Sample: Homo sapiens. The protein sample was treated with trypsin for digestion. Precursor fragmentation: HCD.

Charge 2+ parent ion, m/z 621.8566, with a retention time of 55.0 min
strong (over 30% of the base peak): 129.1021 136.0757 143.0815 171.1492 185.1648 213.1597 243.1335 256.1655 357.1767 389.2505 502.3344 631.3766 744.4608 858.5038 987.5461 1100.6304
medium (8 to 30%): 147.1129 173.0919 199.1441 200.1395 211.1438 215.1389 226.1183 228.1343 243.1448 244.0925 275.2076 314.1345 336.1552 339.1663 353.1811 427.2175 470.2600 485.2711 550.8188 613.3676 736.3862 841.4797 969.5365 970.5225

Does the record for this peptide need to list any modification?
Yes, this peptide has carbamylation on the N-terminus.

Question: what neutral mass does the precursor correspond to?
A neutral mass of 1241.699 Da follows from (m/z − 1.00728) × 2.

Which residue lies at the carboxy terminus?
K = lysine.

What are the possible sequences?
(+43.01)-VLENIELNKK, confident, 99%

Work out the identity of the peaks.
147.1129 = y1; 275.2076 = y2; 389.2505 = y3; 502.3344 = y4; 631.3766 = y5; 744.4608 = y6; 858.5038 = y7; 987.5461 = y8; 1100.6304 = y9; 550.8188 = y9^2+; 143.0815 = b1; 256.1655 = b2; 129.1021 = y1-H2O; 613.3676 = y5-H2O; 841.4797 = y7-NH3; 969.5365 = y8-H2O; 970.5225 = y8-NH3; 485.2711 = y8-H2O^2+; 200.1395 = internal NI-CO; 215.1389 = internal LE-CO; 228.1343 = internal NI; 243.1335 = internal LE; 243.1448 = internal NK; 244.0925 = internal EN; 339.1663 = internal LEN-H2O; 357.1767 = internal LEN; 470.2600 = internal LENI

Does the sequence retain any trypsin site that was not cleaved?
1: after K9.